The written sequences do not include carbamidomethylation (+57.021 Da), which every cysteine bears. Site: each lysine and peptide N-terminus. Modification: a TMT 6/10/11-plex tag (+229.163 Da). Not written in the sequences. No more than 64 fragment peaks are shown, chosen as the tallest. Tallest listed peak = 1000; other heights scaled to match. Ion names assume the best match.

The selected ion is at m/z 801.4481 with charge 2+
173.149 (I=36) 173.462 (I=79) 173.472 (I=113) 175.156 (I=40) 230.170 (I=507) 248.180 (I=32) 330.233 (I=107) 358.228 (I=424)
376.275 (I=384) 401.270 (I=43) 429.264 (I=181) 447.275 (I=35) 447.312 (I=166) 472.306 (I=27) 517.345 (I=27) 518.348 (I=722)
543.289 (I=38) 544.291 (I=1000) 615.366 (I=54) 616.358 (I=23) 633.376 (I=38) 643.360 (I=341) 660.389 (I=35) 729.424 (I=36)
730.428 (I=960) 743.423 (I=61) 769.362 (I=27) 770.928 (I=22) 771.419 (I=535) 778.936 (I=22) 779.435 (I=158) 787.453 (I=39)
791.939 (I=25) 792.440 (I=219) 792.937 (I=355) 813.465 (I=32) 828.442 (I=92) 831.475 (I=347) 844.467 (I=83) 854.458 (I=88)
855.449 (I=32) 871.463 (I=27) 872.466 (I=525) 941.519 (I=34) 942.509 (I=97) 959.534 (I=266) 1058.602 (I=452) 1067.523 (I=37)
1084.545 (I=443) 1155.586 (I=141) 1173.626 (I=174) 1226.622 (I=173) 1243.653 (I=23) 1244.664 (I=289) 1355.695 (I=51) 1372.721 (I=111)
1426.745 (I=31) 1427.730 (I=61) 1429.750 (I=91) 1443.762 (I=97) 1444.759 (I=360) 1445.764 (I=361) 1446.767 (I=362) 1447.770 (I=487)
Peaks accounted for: 230.170 -> tag ion, 330.233 -> a1, 358.228 -> b1, 376.275 -> y1, 401.270 -> a2, 429.264 -> b2, 447.312 -> y2, 518.348 -> y3, 544.291 -> b3, 615.366 -> y4-H2O, 633.376 -> y4, 643.360 -> b4, 730.428 -> y5, 743.423 -> a5, 771.419 -> b5, 792.440 -> p-H2O^2, 792.937 -> p-NH3^2, 813.465 -> y6-H2O, 831.475 -> y6, 844.467 -> a6, 854.458 -> b6-H2O, 872.466 -> b6, 941.519 -> y7-H2O, 942.509 -> y7-NH3, 959.534 -> y7, 1058.602 -> y8, 1067.523 -> b8-NH3, 1084.545 -> b8, 1155.586 -> b9, 1173.626 -> y9, 1226.622 -> b10, 1244.664 -> y10
Likeliest peptide: QADVQTPDAAK
Reliability: 99%
Formula: C63[13C]8H118N16[15N]2O23 | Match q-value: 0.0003 | Taxon: Chaetomium thermophilum | Precursor neutral mass: 1600.882 Da | Stretches of unproven order: none

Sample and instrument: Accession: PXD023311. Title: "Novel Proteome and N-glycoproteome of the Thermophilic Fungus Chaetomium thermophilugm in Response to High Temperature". Species of origin: Thermochaetoides thermophila. Proteolysis: trypsin. The instrument in this experiment was Q Exactive Plus; ions were fragmented by HCD.